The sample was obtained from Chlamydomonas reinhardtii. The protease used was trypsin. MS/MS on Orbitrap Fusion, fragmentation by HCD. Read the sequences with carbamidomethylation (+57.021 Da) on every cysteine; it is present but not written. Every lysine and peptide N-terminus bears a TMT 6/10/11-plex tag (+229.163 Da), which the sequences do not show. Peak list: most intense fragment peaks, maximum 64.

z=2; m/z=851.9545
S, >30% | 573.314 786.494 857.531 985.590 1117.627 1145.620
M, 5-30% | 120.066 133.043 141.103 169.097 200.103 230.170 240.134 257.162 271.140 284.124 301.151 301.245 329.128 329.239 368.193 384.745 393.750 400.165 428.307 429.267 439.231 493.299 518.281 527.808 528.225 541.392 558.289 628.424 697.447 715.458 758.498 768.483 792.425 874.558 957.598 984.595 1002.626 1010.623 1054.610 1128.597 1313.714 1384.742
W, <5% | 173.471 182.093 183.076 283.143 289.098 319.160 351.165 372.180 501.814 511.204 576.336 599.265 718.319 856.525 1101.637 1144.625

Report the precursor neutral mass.
The calculation (m/z − 1.00728) × 2 returns 1701.894 Da.

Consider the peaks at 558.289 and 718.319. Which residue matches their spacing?
Measured gap 160.030 versus residue mass 160.031: a match to cysteine (C) with carbamidomethylation.

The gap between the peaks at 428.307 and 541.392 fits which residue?
The step is 113.085; leucine or isoleucine (L/I) has residue mass 113.084 and matches it.

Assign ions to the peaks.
{"120.066": "y1 +T", "319.160": "y3 +QA", "558.289": "y6 +PAA", "718.319": "y7 +C", "329.239": "b1 +V", "428.307": "b2 +V", "541.392": "b3 +L", "628.424": "b4 +S", "715.458": "b5 +S", "786.494": "b6 +A", "857.531": "b7 +A", "985.590": "b8 +Q", "1145.620": "b9 +C", "1313.714": "b11 +PA", "1384.742": "b12 +A", "301.151": "y3-H2O", "697.447": "b5-H2O", "768.483": "b6-H2O", "1128.597": "b9-NH3", "301.245": "a1", "758.498": "a6", "957.598": "a8", "1117.627": "a9", "141.103": "int(PA-CO)", "169.097": "int(PA)", "200.103": "int(AQ)", "240.134": "int(PAA)", "271.140": "int(AAQ)", "289.098": "int(QC)", "329.128": "int(CPA)", "368.193": "int(PAAQ)", "400.165": "int(CPAA)", "439.231": "int(PAAQA)", "133.043": "immonium C(cam)", "230.170": "whole tag"}

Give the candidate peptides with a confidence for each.
VVLSSAAQCPAAQAT (99%)

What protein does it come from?
Flagellar associated protein (CHLRE_02g081050v5, A0A2K3E0J7), residues 441 to 455.